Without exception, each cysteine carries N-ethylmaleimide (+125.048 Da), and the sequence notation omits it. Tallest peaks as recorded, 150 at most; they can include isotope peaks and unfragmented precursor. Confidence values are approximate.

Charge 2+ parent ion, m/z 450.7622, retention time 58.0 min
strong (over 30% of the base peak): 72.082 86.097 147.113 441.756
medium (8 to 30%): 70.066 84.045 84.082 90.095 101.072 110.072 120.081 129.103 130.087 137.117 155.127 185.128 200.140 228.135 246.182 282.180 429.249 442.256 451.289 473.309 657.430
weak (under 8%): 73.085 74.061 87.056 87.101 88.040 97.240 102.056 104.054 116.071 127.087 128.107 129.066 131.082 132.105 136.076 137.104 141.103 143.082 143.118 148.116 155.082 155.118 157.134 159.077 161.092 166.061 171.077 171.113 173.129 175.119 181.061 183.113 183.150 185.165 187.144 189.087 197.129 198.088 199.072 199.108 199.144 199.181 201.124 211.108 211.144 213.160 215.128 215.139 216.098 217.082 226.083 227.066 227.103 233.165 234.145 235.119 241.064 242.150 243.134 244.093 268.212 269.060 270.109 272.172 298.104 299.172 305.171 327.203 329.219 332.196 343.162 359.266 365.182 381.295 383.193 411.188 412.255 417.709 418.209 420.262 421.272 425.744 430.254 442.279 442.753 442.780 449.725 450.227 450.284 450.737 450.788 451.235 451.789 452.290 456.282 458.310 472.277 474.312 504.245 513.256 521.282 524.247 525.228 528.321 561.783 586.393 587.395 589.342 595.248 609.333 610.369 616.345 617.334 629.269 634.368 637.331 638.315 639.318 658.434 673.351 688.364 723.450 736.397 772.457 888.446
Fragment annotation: 147.113 y_1 +K, 246.182 y_2 +V, 359.266 y_3 +L, 473.309 y_4 +N, 586.393 y_5 +L, 657.430 y_6 +A, 329.219 y_6²⁺, 772.457 y_7 +D, 244.093 b_2 +QD, 129.103 y_1-H2O, 130.087 y_1-NH3, 456.282 y_4-NH3, 226.083 b_2-H2O, 227.066 b_2-NH3, 298.104 b_3-NH3, 411.188 b_4-NH3, 524.247 b_5-H2O, 525.228 b_5-NH3, 637.331 b_6-H2O, 638.315 b_6-NH3, 736.397 b_7-H2O, 101.072 a_1, 216.098 a_2, 441.756 p-H2O²⁺, 157.134 int. AL-CO, 185.128 int. AL, 185.165 int. LV-CO, 200.140 int. LN-CO, 213.160 int. LV, 228.135 int. LN, 299.172 int. ALN, 327.203 int. NLV, 412.255 int. ALNL, 72.082 imm. V, 84.045 imm. Q-NH3, 84.082 imm. K-NH3, 86.097 imm. L/I, 87.056 imm. N, 88.040 imm. D, 73.085 imm. V isotope, 87.101 imm. L/I isotope, 148.116 y_1 isotope, 442.256 p-H2O²⁺ isotope, 442.753 p-H2O²⁺ 2nd isotope, 474.312 y_4 isotope, 587.395 y_5 isotope, 639.318 b_6-NH3 isotope, 658.434 y_6 isotope
Top candidate: QDALNLVK
Match confidence: 0.99
PTMs: none; Precursor error: +2.5 ppm; Matched intensity: 58%; Bonds covered: 7 of 7; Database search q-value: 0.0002; Protein: beta-N-acetylhexosaminidase (Hexo2, Q9W3C4); Species: Drosophila melanogaster; Residues the ladder does not order: none

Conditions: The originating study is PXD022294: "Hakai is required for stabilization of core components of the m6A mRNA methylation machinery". Sample origin: Drosophila melanogaster. Experimental condition: strain: S2R+; material: cells; silac mix: Hakai knockdown (heavy) vs lacZ control knockdown (light), forward. Digest: trypsin. Instrument and fragmentation method: Q Exactive Plus, HCD.